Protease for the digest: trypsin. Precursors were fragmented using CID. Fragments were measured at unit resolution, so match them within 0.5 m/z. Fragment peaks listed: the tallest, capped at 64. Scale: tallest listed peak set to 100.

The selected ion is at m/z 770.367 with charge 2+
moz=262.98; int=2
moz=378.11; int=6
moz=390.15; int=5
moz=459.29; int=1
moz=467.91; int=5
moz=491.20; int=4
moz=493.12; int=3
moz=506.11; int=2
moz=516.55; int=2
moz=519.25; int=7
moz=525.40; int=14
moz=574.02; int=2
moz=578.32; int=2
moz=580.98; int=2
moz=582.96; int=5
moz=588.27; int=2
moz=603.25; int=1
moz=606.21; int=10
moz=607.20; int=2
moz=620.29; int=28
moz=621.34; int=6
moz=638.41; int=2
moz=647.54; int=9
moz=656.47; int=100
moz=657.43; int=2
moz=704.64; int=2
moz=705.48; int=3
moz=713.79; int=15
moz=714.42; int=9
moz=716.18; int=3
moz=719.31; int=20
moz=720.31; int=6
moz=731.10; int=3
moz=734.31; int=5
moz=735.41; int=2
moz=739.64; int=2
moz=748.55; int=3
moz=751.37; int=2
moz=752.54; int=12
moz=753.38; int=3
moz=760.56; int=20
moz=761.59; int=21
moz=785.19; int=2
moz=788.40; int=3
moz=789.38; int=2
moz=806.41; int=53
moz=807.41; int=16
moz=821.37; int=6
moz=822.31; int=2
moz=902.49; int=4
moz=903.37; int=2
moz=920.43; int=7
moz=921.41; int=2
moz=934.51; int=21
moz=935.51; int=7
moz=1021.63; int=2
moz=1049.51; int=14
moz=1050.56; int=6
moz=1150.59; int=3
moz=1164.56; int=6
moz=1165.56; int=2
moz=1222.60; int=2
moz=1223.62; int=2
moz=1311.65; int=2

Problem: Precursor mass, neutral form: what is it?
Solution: Take the m/z, subtract 1.00728, multiply what remains by 2, and you get 1538.719 Da.

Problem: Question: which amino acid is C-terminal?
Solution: Arginine (R).

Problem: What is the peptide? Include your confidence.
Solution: IDFDDKSVTENTR (confidence 99%)

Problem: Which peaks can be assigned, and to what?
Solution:
390.15 y3
467.91 y8++
491.20 b4
519.25 y4
525.40 y9++
582.96 y10++
588.27 b5-H2O
606.21 b5
607.20 b5 13C
620.29 y5
621.34 y5 13C
647.54 y11-H2O++
656.47 y11++
713.79 y12++
719.31 y6
720.31 y6 13C
734.31 b6
735.41 b6 13C
761.59 prec-H2O++
788.40 y7-H2O
806.41 y7
807.41 y7 13C
821.37 b7
822.31 b7 13C
902.49 b8-H2O
920.43 b8
921.41 b8 13C
934.51 y8
935.51 y8 13C
1049.51 y9
1050.56 y9 13C
1150.59 b10
1164.56 y10
1165.56 y10 13C

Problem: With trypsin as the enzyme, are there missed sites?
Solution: Cleavage was missed after K6, for a total of 1.